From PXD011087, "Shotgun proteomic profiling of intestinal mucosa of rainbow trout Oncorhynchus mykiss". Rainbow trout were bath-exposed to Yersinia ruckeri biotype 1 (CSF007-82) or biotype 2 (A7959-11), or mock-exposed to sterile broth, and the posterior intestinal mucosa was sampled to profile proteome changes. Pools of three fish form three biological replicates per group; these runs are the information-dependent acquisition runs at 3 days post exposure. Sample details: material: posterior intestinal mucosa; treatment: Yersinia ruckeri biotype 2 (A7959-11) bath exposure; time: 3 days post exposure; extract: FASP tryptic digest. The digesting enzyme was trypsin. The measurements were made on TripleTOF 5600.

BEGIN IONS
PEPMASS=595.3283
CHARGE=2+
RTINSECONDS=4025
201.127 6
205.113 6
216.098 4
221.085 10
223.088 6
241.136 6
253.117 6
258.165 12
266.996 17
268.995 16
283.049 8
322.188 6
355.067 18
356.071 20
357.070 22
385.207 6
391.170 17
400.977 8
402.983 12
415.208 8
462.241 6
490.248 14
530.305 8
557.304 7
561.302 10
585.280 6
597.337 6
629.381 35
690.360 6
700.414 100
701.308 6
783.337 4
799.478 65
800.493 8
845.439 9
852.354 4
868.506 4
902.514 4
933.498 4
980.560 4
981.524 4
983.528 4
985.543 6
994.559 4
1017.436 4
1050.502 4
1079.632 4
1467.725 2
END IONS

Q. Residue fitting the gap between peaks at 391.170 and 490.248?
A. gap=99.078; residue=valine (V); residue mass=99.068

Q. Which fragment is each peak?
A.
530.305: y4
629.381: y5
700.414: y6
799.478: y7
985.543: y8
391.170: b3
490.248: b4

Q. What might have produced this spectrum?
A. {"GFWVAVQNLR": "99%"}

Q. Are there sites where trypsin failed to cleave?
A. There are none.

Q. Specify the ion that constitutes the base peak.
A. Ion y6 is the peak at m/z 700.414: the last 6 residues (AVQNLR), charge 1+.